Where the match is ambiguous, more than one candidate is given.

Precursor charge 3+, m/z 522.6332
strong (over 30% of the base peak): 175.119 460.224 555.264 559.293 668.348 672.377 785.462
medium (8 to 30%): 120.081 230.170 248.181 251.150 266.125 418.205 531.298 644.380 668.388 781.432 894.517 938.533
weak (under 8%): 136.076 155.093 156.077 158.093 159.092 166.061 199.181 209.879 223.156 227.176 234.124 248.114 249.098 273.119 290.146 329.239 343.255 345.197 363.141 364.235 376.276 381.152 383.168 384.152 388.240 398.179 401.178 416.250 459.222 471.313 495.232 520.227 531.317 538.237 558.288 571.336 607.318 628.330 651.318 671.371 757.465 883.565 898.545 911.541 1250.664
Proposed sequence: (+229.16)-DDVILLLHQDR
Conf.: low
Close rivals: (+229.16)-DDVIIILHQDR (low)
Mass alone cannot separate the I and L versions.
Fragment matches, taking the likeliest candidate:
460.224: b2
559.293: b3
672.377: b4
555.264: y4
175.119: y1
785.462: b5
668.348: y5
230.170: cleaved tag
781.432: y6
418.205: y3
251.150: int(LH)
644.380: a4
894.517: y7
266.125: int(HQ)
531.298: a3
538.237: y4-NH3
401.178: y3-NH3
158.093: y1-NH3
345.197: b1
199.181: int(IL-CO)
290.146: y2
364.235: int(LLH)
898.545: b6
381.152: int(HQD)
757.465: a5
223.156: int(LH-CO)
227.176: int(IL)
273.119: y2-NH3
651.318: y5-NH3

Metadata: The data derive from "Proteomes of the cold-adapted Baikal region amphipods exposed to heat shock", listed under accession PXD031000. Conditions of this sample: organism: Eulimnogammarus verrucosus; material: whole body; mixed conditions: heat shock (24.6 °C, 24 h), control 6 °C before and after exposition, pooled reference. Proteins were proteolysed with trypsin. Spectra were acquired on Q Exactive. Processing: isotope clusters collapsed and converted to charge 1; other peaks left as measured.